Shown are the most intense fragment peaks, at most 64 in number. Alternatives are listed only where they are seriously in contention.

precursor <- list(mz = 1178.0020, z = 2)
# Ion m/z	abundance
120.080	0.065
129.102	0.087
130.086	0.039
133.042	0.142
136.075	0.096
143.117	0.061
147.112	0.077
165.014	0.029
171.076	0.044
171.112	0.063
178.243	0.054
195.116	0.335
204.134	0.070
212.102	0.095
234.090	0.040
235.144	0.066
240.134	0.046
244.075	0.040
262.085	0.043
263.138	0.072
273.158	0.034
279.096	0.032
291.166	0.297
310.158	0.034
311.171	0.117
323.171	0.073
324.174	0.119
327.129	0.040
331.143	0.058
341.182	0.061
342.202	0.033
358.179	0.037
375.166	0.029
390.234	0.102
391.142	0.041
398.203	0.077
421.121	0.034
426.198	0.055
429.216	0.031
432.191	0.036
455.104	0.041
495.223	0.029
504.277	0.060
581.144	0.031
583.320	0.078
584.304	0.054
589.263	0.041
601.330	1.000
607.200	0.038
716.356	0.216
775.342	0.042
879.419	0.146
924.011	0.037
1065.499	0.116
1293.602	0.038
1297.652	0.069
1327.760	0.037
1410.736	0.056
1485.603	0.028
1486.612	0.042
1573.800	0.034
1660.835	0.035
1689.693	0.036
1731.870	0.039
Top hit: unassigned

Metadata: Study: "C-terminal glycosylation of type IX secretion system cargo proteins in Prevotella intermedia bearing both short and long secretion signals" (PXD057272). Sample: Prevotella intermedia ATCC 25611 = DSM 20706. Experimental condition: strain: ATCC 25611; medium: brain-heart infusion and tryptic soy broth with hemin, vitamin K and cysteine; time: 24 h growth. The digest was prepared with trypsin. The instrument used was Orbitrap Fusion Lumos.